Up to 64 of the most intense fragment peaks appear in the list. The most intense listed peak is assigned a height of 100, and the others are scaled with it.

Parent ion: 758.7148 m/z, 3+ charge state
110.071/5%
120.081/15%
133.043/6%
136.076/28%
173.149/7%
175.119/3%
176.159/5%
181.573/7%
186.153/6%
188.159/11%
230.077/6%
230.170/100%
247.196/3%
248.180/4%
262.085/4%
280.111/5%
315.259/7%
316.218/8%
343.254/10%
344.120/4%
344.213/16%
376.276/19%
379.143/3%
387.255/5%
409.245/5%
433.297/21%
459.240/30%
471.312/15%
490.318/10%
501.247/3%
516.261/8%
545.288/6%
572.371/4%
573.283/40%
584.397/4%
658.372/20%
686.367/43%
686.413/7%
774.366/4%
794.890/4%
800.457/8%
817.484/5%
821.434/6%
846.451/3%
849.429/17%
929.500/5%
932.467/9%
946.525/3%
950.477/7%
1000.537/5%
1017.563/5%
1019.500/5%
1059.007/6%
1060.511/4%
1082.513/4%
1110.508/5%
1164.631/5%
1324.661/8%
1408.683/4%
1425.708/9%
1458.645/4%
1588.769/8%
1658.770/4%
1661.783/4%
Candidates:
#1 (tmt)-NDGGIYTC(cam)FAENNRGK(tmt) (confident, 99%)
Modifications: a TMT 6/10/11-plex tag on the N-terminus, carbamidomethylation on C8 and a TMT 6/10/11-plex tag on K16
Formula: C91[13C]8H154N26[15N]2O31S
Mass error: -1.7 ppm
Intensity explained: 77%
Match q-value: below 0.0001
Residues the ladder does not order: N12-R14
Fragment assignments: 376.276 -> y1, 433.297 -> y2, 817.484 -> y5, 409.245 -> y5++, 946.525 -> y6, 1017.563 -> y7, 1164.631 -> y8, 1324.661 -> y9, 1425.708 -> y10, 1588.769 -> y11, 794.890 -> y11++, 344.213 -> b1, 459.240 -> b2, 516.261 -> b3, 573.283 -> b4, 686.367 -> b5, 849.429 -> b6, 950.477 -> b7, 1110.508 -> b8, 572.371 -> y3-NH3, 686.413 -> y4-NH3, 800.457 -> y5-NH3, 929.500 -> y6-NH3, 1000.537 -> y7-NH3, 1408.683 -> y10-NH3, 932.467 -> b7-H2O, 316.218 -> a1, 545.288 -> a4, 658.372 -> a5, 821.434 -> a6, 1082.513 -> a8, 230.077 -> internal DGG, 262.085 -> internal TC(cam), 379.143 -> internal C(cam)FA, 120.081 -> F immonium, 133.043 -> C(cam) immonium, 136.076 -> Y immonium, 230.170 -> whole tag

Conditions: Material from Mus musculus was analysed. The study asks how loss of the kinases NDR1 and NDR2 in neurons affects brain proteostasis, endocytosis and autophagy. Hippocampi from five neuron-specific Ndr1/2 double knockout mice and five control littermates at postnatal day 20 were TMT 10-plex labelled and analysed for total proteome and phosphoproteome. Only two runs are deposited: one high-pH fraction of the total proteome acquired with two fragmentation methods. Conditions of this sample: strain: C57BL/6J background; material: hippocampus; time: postnatal day 20; extract: total proteome (phospho-enrichment flow-through), high-pH reversed-phase fraction; tmt mix: 5 control and 5 Ndr1/2 double knockout hippocampi; fraction: high-pH fraction 4. The proteins had been digested by trypsin. Spectra were acquired by HCD fragmentation; the instrument was Orbitrap Eclipse.